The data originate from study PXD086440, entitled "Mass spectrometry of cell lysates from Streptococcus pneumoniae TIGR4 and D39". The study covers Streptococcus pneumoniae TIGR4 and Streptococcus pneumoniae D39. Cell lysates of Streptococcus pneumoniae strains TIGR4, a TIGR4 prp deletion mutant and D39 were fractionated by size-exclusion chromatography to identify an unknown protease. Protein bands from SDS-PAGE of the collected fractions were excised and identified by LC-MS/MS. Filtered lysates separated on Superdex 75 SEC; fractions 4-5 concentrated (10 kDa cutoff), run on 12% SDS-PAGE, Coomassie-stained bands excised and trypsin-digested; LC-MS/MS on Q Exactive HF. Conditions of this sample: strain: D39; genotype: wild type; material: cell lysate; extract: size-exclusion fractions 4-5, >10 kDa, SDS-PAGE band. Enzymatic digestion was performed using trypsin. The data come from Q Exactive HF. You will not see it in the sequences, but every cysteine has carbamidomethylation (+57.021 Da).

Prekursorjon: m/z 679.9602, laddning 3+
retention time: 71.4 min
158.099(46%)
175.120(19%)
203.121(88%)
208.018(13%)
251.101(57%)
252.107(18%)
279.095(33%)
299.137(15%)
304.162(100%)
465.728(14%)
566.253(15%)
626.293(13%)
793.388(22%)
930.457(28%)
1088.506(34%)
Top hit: MVDYYDYSAHNIFDER
Reliability: 90%
Mods: none; Molecular formula: C91H124N22O30S; Monoisotopic mass: 2036.8574 Da; Precursor error: +0.7 ppm; Share of listed intensity explained: 65%; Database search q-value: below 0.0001; Protein's organism: Streptococcus pneumoniae; Residues the ladder does not order: M1-D6, S8-A9, N11-I12, F13-D14
Interpreted peaks: y_1 (175.12), a_2 (203.12), y_2 (304.16), y_7(2+) (465.73), y_4 (566.25), y_10(2+) (626.29), y_6 (793.39), y_7 (930.46), y_9 (1088.51)